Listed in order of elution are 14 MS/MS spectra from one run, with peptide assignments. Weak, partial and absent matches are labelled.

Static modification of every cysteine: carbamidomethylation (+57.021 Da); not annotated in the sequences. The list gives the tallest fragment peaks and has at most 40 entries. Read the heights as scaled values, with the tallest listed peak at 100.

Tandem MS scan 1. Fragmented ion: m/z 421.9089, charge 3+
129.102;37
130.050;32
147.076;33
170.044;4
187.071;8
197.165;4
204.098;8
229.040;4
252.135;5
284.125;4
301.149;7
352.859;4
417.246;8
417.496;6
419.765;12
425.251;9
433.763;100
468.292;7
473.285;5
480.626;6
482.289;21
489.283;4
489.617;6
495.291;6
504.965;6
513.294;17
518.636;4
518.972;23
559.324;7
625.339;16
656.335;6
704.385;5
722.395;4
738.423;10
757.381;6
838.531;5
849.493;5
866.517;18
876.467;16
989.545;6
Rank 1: KIATPRGAAPPGQ, high, 90%
Modified residues: none
Cleavages seen: 4 of 12
Source protein: Microtubule-associated protein tau (MAPT, P10636)
Protein positions: 467-479
Neutral mass: 1262.705 Da
Assignments:
y1-NH3 130.050
y1 147.076
y2-NH3 187.071
y2 204.098
internal PPG 252.135
y3-NH3 284.125
y3 301.149
b9-NH3++ 425.251
b9++ 433.763
b10-H2O++ 473.285
b10++ 482.289
b12++ 559.324
b9-NH3 849.493
b9 866.517

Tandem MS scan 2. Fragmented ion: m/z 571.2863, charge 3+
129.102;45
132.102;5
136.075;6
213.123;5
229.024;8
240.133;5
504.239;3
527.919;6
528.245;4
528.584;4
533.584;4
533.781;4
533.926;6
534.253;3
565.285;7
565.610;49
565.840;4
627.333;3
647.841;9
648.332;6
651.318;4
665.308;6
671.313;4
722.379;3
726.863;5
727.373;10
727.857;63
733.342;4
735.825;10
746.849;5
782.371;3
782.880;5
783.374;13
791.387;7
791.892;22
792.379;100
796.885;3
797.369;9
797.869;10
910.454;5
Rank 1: KECVERSTAREYAL, very high, 99%
Modified residues: only the fixed ones
Cleavages seen: 7 of 13
Source protein: Serine/threonine-protein kinase DCLK1 (DCLK1, O15075)
Protein positions: 405-418
Neutral mass: 1710.837 Da
Assignments:
y1 132.102
Imm-Y 136.075
b2-H2O 240.133
y13+++ 528.584
y9++ 533.781
precursor-H2O+++ 565.285
precursor-NH3+++ 565.610
y11++ 647.841
b11-NH3++ 665.308
y6 722.379
y12++ 727.857
b12-NH3++ 746.849
b13-NH3++ 782.371
b13-NH3++ 13C 782.880
y13-H2O++ 783.374
y13++ 792.379
y8 910.454

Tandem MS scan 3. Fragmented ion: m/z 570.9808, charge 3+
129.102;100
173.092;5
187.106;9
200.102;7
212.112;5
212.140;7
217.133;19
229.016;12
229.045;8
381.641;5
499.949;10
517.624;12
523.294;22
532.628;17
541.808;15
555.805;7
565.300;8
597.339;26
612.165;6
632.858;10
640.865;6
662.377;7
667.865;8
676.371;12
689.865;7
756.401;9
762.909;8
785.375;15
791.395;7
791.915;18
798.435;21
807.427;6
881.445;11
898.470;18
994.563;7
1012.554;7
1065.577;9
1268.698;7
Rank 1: KAQSGPVRSGPKPFSAP, high, 90%
Modified residues: none
Cleavages seen: 6 of 16
Source protein: Adenylyl cyclase-associated protein 1 (CAP1, Q01518)
Protein positions: 287-303
Neutral mass: 1709.921 Da
Assignments:
y2 187.106
precursor-NH3+++ 565.300
b12++ 597.339
y15++ 756.401
b15++ 762.909
y16++ 791.915
b16++ 798.435
b11 1065.577

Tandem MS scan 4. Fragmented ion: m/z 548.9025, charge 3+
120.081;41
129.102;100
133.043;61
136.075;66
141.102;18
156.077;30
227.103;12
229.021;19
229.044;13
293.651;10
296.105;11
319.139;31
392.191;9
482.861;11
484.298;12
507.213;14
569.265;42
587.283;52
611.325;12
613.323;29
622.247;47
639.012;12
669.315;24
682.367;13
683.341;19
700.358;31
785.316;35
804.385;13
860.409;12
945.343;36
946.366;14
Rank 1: KNADGTICYDSTHY, high, 90%
Modified residues: only the fixed ones
Cleavages seen: 6 of 13
Source protein: Aldo-keto reductase family 1 member A1 (AKR1A1, P14550)
Protein positions: 127-140
Neutral mass: 1643.686 Da
Assignments:
Imm-C(cam) 133.043
Imm-Y 136.075
y2 319.139
y4 507.213
b6-H2O 569.265
b6 587.283
y5 622.247
b7-NH3 683.341
b7 700.358
y6 785.316
b8 860.409
y7 945.343

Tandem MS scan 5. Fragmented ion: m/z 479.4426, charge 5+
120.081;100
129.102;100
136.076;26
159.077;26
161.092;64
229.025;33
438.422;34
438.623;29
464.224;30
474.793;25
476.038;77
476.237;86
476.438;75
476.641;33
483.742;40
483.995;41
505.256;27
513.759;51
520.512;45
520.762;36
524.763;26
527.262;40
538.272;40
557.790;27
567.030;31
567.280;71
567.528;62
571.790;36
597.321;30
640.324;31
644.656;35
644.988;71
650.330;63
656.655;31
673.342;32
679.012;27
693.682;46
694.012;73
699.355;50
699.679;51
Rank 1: KDACLREAVAHENNRALFHAA, high, 90%
Modified residues: only the fixed ones
Cleavages seen: 6 of 20
Source protein: Gamma-soluble NSF attachment protein (NAPG, Q99747)
Protein positions: 55-75
Neutral mass: 2392.177 Da
Assignments:
Imm-F 120.081
y2 161.092
b8-NH3++ 464.224
precursor-NH3^5 476.038
precursor-NH3^5 13C 476.237
precursor-NH3^5 13C2 476.438
precursor-NH3^5 13C3 476.641
b9-NH3++ 513.759
b10++ 557.790
y10++ 571.790
y11++ 640.324
b17+++ 650.330
y18+++ 693.682
y18+++ 13C 694.012
b18+++ 699.355

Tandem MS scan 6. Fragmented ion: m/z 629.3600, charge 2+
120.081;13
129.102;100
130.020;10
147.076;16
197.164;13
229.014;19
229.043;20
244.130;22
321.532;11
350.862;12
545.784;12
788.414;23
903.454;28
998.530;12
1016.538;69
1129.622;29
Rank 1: KIIDSVRGELQ, very high, 99%
Modified residues: none
Cleavages seen: 4 of 10
Source protein: Cytoplasmic dynein 1 heavy chain 1 (DYNC1H1, Q14204)
Protein positions: 2286-2296
Neutral mass: 1256.705 Da
Assignments:
y1 147.076
y8 903.454
y9-H2O 998.530
y9 1016.538
y10 1129.622

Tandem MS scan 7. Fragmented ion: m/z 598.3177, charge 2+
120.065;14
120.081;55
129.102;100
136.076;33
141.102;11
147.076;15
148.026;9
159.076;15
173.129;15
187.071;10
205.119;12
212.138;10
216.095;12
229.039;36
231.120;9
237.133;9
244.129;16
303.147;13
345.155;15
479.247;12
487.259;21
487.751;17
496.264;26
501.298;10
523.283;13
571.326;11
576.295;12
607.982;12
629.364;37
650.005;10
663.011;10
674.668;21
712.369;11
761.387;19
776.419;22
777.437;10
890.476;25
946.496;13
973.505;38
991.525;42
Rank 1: KTGTLQFNTVS, very high, 99%
Modified residues: none
Cleavages seen: 3 of 10
Source protein: Junctional adhesion molecule B (JAM2, P57087)
Protein positions: 195-205
Neutral mass: 1194.621 Da
Assignments:
Imm-F 120.081
y2 205.119
b2-H2O 212.138
b9-H2O++ 487.259
b9-NH3++ 487.751
b9++ 496.264
b6 629.364
b8 890.476
b9-H2O 973.505
b9 991.525

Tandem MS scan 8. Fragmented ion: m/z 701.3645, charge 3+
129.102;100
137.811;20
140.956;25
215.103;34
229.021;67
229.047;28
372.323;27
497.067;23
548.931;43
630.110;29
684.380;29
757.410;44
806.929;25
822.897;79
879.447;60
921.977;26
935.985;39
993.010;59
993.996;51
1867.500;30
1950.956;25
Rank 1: KSEMARHLREYQDLLNV, high, 90%
Modified residues: none
Cleavages seen: 4 of 16
Source protein: Alpha-internexin (INA, Q16352)
Protein positions: 369-385
Neutral mass: 2101.072 Da
Assignments:
y2-NH3 215.103
b13++ 822.897
b14++ 879.447
b15++ 935.985
b16++ 993.010

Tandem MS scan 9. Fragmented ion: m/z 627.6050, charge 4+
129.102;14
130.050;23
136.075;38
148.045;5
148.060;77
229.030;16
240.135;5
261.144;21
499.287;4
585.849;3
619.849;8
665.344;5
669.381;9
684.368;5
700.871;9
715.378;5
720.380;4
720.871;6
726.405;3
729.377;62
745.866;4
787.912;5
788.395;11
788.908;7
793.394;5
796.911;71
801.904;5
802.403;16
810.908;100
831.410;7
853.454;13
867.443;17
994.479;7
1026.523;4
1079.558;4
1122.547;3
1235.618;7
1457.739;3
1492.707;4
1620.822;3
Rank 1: KELQRQASPSIVIALAGNKADLAN, low, 60%
Neutral mass: 2506.391 Da
Assignments:
b2-H2O 240.135
b4 499.287
b11++ 619.849
b12++ 669.381
y15-H2O++ 726.405
y8 802.403

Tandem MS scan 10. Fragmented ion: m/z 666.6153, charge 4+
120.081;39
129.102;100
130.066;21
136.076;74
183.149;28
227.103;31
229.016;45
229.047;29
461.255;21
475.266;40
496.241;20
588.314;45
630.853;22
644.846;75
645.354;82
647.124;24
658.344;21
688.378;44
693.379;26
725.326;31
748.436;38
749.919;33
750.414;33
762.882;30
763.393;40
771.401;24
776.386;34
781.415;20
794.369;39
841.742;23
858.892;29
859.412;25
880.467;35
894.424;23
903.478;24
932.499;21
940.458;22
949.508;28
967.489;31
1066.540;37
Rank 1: KGHRIEEVPELPLVVEDKVEGYK, high, 90%
Modified residues: none
Cleavages seen: 8 of 22
Source protein: Large ribosomal subunit protein uL4 (RPL4, P36578)
Protein positions: 140-162
Neutral mass: 2662.432 Da
Assignments:
y1-H2O 129.102
Imm-Y 136.076
b8++ 475.266
y4 496.241
b10++ 588.314
y11-H2O++ 630.853
b11++ 644.846
b11++ 13C 645.354
y12++ 688.378
b12++ 693.379
b13++ 749.919
b8-NH3 932.499
b8 949.508
y8 967.489
y9 1066.540

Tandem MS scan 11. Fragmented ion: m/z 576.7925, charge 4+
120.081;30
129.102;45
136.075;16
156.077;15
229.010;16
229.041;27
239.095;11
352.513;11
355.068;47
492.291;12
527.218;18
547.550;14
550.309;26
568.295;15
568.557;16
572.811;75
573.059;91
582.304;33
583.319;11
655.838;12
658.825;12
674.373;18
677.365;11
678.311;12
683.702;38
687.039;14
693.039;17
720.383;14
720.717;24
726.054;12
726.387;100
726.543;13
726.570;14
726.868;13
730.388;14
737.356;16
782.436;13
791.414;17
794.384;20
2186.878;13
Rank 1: KGQHVPGSPFQFTVGPLGEGGAH, high, 90%
Modified residues: none
Cleavages seen: 8 of 22
Source protein: Filamin-A (FLNA, P21333)
Protein positions: 2217-2239
Neutral mass: 2303.141 Da
Assignments:
Imm-F 120.081
y1 156.077
y6 527.218
b5 550.309
b11++ 582.304
b12++ 655.838
y8 737.356
b8 791.414
y9 794.384

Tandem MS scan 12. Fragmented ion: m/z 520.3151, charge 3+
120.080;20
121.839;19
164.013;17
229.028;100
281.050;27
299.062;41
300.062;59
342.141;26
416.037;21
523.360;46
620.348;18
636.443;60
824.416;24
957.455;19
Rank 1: KALPLIVGAQLIHAD, high, 90%
Modified residues: none
Cleavages seen: 4 of 14
Source protein: Heterochromatin protein 1-binding protein 3 (HP1BP3, Q5SSJ5)
Protein positions: 14-28
Neutral mass: 1557.923 Da
Assignments:
y3 342.141
b5 523.360
b6 636.443
y8 824.416

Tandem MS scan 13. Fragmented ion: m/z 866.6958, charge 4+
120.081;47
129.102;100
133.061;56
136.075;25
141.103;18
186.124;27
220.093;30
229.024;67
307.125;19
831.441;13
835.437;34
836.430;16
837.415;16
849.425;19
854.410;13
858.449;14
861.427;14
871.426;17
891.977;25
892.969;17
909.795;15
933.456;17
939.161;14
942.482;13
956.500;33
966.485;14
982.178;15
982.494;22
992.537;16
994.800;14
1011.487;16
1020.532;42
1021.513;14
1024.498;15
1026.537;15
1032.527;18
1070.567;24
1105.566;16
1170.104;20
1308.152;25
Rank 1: KLQTDISELENRELLEQVAEFEKAEITSSN, high, 90%
Modified residues: none
Cleavages seen: 10 of 29
Source protein: Leucine zipper transcription factor-like protein 1 (LZTFL1, Q9NQ48)
Protein positions: 97-126
Neutral mass: 3462.754 Da
Assignments:
Imm-F 120.081
y1 133.061
y2 220.093
y3 307.125
b14++ 835.437
y8 849.425
b15++ 891.977
b16++ 956.500
b17++ 1020.532
b19++ 1105.566
b20++ 1170.104
b22++ 1308.152

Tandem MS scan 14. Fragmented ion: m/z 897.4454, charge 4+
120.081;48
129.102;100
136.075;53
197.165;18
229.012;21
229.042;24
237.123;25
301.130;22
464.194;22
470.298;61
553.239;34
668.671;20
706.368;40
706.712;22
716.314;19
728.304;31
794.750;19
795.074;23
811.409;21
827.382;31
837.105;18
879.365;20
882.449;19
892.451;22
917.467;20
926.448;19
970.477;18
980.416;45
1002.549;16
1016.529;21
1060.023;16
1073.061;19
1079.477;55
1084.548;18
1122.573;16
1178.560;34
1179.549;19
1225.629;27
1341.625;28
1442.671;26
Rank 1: KLLDPEDISVDHPDEKSIITYVVTYYHYFS, high, 90%
Modified residues: none
Cleavages seen: 12 of 29
Source protein: Spectrin beta chain, non-erythrocytic 1 (SPTBN1, Q01082)
Protein positions: 249-278
Neutral mass: 3585.752 Da
Assignments:
Imm-F 120.081
Imm-Y 136.075
internal YH 301.130
internal YYH 464.194
b4 470.298
y4 553.239
y5 716.314
b7 811.409
y6 879.365
y7 980.416
b18++ 1016.529
b19++ 1073.061
y8 1079.477
y9 1178.560
b11 1225.629
y10 1341.625
y11 1442.671

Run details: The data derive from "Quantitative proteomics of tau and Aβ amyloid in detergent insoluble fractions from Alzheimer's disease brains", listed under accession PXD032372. Sampled organism(s): Homo sapiens. The sample: material: frontal cortex; clinical group: Alzheimer's disease. Proteins were subjected to digestion with Lys-N. Spectra from Orbitrap Eclipse, fragmentation method HCD.